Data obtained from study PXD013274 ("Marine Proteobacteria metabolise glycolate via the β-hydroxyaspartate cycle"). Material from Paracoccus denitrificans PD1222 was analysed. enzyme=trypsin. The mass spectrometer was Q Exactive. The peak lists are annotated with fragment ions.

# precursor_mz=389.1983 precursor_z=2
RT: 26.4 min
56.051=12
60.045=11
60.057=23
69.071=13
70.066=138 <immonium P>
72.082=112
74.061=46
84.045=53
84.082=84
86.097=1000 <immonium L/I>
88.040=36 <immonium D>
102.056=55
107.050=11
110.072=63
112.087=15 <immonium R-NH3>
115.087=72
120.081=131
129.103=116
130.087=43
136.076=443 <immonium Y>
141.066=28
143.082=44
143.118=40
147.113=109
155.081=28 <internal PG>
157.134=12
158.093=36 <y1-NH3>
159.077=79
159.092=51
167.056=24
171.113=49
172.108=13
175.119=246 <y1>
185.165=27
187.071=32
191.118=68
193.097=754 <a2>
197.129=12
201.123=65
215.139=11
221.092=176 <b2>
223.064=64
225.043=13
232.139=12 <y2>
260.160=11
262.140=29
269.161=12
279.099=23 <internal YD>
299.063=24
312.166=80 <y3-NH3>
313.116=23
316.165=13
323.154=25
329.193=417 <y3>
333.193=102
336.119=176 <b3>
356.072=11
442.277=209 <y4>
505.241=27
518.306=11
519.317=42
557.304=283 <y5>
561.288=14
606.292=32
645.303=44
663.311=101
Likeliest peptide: GYDIPGR (confident)
Modified residues: none; Elemental formula: C34H52N10O11; Monoisotopic mass: 776.3817 Da; Precursor error: +0.4 ppm; Intensity explained: 66%; Backbone bonds with an ion: 5 of 6; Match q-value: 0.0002; Source protein: Periplasmic binding protein/LacI transcriptional regulator (Pden_1978, A1B3H6); Location: 269-275; Taxon: Paracoccus denitrificans